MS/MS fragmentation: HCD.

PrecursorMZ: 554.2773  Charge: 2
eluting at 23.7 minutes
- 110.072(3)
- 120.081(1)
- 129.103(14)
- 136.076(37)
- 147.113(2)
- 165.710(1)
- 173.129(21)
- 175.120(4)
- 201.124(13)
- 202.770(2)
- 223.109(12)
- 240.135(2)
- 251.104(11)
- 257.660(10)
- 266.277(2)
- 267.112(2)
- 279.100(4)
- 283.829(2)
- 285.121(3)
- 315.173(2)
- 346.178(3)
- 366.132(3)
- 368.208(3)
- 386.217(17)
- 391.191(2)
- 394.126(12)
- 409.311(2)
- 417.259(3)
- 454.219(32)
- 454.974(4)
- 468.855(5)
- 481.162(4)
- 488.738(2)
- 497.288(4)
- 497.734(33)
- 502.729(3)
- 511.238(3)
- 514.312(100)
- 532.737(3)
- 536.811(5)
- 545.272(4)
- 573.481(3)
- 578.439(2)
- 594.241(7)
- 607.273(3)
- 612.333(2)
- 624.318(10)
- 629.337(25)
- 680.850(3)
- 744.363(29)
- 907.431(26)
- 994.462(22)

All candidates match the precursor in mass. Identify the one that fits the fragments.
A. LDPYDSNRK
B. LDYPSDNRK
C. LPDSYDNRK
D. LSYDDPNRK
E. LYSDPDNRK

Option: D; peptide: LSYDDPNRK. b and y ions with a match: 4 for A, 4 for B, 4 for C, 13 for D and 7 for E.

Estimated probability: 99%
Labelled peaks:
129.103  y1-H2O
136.076  imm. Y
147.113  y1
173.129  a2
201.124  b2
223.109  internal SY-CO
251.104  internal SY
257.660  y4(2+)
279.100  internal YD
315.173  y5(2+)
346.178  b3-H2O
366.132  internal SYD
368.208  internal PNR
394.126  internal YDD
417.259  y3
454.219  y7(2+)
481.162  internal SYDD
497.288  y4-NH3
497.734  y8(2+)
514.312  y4
545.272  p-H2O(2+)
594.241  b5
629.337  y5
744.363  y6
907.431  y7
994.462  y8